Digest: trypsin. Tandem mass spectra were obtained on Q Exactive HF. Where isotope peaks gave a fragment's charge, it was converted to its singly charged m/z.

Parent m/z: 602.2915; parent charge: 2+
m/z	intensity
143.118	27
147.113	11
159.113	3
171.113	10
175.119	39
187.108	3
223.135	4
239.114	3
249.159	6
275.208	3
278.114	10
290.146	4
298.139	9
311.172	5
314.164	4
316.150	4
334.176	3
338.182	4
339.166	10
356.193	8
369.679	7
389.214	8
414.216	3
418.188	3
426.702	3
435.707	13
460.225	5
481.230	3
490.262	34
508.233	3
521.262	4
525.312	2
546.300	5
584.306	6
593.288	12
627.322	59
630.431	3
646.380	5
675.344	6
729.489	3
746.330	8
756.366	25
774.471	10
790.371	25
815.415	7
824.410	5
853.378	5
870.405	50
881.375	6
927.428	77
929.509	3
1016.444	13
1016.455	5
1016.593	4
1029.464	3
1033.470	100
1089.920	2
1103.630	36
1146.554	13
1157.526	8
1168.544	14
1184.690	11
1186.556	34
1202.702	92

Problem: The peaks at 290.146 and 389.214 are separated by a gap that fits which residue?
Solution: Observed difference: 99.068. Matching residue: valine (V). Residue mass: 99.068.

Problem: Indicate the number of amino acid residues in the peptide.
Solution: Number of residues: 10.

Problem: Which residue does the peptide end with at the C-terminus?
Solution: Arginine, symbol R.

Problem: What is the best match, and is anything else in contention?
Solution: GLYNEHTVDR (99%)

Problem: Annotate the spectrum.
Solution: a2 143.12; b2 171.11; y1 175.12; HT internal 239.11; YN internal 278.11; y2 290.15; TVD-H2O internal 298.14; y5^2+ 314.16; TVD internal 316.15; b3 334.18; HTV internal 338.18; y6-H2O^2+ 369.68; y3 389.21; y7-H2O^2+ 426.70; y7^2+ 435.71; y4 490.26; y8-H2O^2+ 508.23; p-H2O^2+ 593.29; y5 627.32; y6 756.37; y7-NH3 853.38; y7 870.41; y8-NH3 1016.44; b9 1029.46; y8 1033.47; y9 1146.55